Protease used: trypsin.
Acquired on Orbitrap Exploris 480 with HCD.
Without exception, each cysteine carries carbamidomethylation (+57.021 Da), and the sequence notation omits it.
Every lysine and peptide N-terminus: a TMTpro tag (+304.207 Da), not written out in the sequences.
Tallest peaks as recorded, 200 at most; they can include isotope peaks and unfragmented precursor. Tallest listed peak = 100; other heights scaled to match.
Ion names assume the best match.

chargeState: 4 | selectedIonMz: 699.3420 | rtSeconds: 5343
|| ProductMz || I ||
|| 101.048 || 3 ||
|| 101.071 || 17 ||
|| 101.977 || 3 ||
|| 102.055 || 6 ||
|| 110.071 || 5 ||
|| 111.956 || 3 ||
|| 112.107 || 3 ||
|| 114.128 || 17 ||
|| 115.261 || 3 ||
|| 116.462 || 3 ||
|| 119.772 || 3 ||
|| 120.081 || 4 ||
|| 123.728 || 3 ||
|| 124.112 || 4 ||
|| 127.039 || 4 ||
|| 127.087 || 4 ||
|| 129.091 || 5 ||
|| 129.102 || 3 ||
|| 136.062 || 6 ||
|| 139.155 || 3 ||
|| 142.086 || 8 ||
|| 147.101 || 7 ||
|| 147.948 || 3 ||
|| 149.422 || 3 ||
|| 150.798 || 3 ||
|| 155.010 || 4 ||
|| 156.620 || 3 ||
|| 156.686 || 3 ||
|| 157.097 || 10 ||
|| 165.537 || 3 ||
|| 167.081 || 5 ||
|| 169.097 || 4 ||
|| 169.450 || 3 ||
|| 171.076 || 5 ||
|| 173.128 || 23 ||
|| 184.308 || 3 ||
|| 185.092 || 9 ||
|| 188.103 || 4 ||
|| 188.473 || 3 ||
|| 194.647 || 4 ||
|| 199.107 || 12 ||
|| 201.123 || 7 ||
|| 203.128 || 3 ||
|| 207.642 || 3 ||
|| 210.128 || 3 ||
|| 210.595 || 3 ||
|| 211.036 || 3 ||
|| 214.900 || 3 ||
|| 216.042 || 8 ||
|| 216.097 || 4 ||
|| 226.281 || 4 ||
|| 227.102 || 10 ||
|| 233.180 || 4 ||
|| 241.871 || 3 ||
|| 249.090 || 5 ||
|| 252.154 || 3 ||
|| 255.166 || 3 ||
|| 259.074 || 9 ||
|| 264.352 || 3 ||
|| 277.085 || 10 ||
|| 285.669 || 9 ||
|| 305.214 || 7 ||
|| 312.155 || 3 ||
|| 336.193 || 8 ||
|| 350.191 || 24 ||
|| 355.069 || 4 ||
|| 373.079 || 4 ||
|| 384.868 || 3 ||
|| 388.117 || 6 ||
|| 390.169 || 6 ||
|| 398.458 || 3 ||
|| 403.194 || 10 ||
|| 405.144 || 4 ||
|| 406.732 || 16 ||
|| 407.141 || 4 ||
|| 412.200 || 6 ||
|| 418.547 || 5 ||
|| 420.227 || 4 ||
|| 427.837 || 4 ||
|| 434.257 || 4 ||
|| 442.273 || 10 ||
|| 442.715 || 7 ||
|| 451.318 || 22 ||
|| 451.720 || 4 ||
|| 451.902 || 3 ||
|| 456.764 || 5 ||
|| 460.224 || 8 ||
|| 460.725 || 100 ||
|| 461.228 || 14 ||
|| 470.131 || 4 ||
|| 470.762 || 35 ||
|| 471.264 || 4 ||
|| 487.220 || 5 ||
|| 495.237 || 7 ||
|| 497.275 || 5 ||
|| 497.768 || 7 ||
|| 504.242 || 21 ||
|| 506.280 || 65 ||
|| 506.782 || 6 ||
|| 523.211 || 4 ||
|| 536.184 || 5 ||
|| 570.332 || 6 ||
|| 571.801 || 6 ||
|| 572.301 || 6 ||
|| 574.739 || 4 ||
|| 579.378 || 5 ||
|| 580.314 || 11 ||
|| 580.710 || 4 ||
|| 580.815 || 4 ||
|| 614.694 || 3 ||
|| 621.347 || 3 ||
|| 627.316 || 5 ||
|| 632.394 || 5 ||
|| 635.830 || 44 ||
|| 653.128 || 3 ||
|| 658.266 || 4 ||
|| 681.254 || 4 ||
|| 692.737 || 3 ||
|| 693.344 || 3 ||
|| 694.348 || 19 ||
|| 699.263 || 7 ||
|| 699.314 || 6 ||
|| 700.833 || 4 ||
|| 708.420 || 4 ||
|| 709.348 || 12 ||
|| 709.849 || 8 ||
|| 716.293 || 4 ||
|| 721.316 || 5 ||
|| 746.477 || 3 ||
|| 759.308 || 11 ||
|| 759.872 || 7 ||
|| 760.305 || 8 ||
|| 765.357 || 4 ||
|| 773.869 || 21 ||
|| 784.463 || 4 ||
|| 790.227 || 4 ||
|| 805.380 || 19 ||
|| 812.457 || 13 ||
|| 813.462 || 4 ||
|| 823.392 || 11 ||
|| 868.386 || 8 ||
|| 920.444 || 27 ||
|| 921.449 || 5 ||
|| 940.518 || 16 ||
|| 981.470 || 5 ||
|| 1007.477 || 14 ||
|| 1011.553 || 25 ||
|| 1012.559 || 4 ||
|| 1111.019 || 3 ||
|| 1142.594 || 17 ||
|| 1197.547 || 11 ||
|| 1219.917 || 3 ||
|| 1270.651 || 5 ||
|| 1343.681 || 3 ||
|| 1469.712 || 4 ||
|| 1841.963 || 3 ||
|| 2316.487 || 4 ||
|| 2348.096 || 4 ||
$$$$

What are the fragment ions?
451.32 y1 +K | 694.35 y2 +Y[Phospho] | 823.39 y3 +E | 412.20 y3++ | 920.44 y4 +P | 460.73 y4++ | 1007.48 y5 +S | 504.24 y5++ | 442.27 b1 +H | 570.33 b2 +Q | 285.67 b2++ | 350.19 b3++ +E | 812.46 b4 +L | 406.73 b4++ | 940.52 b5 +Q | 470.76 b5++ | 1011.55 b6 +A | 506.28 b6++ | 1142.59 b7 +M | 571.80 b7++ | 1270.65 b8 +Q | 635.83 b8++ | 709.35 b9++ +M[Oxidation] | 773.87 b10++ +E | 805.38 y3-H2O | 403.19 y3-H2O++ | 451.72 y4-H2O++ | 495.24 y5-H2O++ | 497.28 b6-H2O++ | 497.77 b6-NH3++ | 627.32 b8-NH3++ | 765.36 b10-NH3++ | 784.46 a4 | 157.10 int SP-CO | 167.08 int SP-H2O | 185.09 int SP | 188.10 int QS-CO | 199.11 int PE-CO | 216.10 int QS | 227.10 int PE | 249.09 int M[Oxidation]E-CO | 259.07 int M[Oxidation]E-H2O | 277.09 int M[Oxidation]E | 355.07 int EY[Phospho]-H2O | 373.08 int EY[Phospho] | 390.17 int M[Oxidation]EL | 405.14 int QM[Oxidation]E | 407.14 int MQM[Oxidation] | 470.13 int PEY[Phospho] | 536.18 int MQM[Oxidation]E | 101.07 immonium Q | 102.06 immonium E | 110.07 immonium H | 216.04 immonium Y(ph) | 305.21 intact tag | 461.23 y4++ isotope | 471.26 b5++ isotope | 506.78 b6++ isotope | 572.30 b7++ isotope | 709.85 b9++ isotope | 813.46 b4 isotope | 921.45 y4 isotope | 1012.56 b6 isotope

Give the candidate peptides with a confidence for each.
  HQELQAMQM[Oxidation]ELQSPEY[Phospho]K (99%)

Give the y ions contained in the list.
y1, y2, y3, y4 and y5.